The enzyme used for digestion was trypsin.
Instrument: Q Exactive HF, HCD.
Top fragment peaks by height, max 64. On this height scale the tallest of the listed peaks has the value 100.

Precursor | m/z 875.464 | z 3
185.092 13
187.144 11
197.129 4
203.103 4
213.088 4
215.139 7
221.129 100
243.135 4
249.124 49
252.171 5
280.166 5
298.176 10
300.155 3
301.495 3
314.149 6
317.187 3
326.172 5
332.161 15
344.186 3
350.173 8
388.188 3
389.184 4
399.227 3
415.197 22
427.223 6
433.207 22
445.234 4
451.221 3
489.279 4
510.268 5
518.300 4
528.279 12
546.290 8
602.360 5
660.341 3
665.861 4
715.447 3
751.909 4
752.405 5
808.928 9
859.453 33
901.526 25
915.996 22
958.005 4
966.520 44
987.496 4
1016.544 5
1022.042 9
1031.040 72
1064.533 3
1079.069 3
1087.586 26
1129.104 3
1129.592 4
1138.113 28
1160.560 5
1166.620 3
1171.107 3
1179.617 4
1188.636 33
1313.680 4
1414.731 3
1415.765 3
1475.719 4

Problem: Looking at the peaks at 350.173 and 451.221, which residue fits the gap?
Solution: The difference is 101.048, which corresponds to threonine (T), residue mass 101.048.

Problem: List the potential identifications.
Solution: TFTTIETITNATSARDWLLSNLR (high)

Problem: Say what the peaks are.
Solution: 185.092 [internal-TT-H2O] | 187.144 [internal-TI-CO] | 197.129 [internal-TI-H2O] | 203.103 [internal-TT] | 215.139 [internal-TI] | 221.129 [a2] | 243.135 [internal-IE] | 249.124 [b2] | 332.161 [b3-H2O] | 350.173 [b3] | 415.197 [internal-DWL] | 433.207 [b4-H2O] | 451.221 [b4] | 489.279 [y4] | 528.279 [internal-DWLL] | 546.290 [b5-H2O] | 602.360 [y5] | 665.861 [y11(2+)] | 715.447 [y6] | 751.909 [y13(2+)] | 752.405 [y13(2+) iso1] | 808.928 [y14(2+)] | 859.453 [y15(2+)] | 901.526 [y7] | 915.996 [y16(2+)] | 958.005 [y17-NH3(2+)] | 966.520 [y17(2+)] | 1016.544 [y8] | 1022.042 [y18-H2O(2+)] | 1031.040 [y18(2+)] | 1079.069 [y19-NH3(2+)] | 1087.586 [y19(2+)] | 1129.104 [y20-H2O(2+)] | 1129.592 [y20-NH3(2+)] | 1138.113 [y20(2+)] | 1179.617 [y21-H2O(2+)] | 1188.636 [y21(2+)] | 1414.731 [y12-NH3]

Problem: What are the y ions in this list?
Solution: y4, y5, y6, y7, y8, y11, y13, y14, y15, y16, y17, y18, y19, y20 and y21.

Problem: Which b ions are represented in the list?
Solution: b2, b3 and b4.

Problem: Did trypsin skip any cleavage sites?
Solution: Yes, 1: after R15.

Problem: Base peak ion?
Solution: The peak at m/z 221.129 is a2: the first 2 residues (TF), charge 1+, minus CO.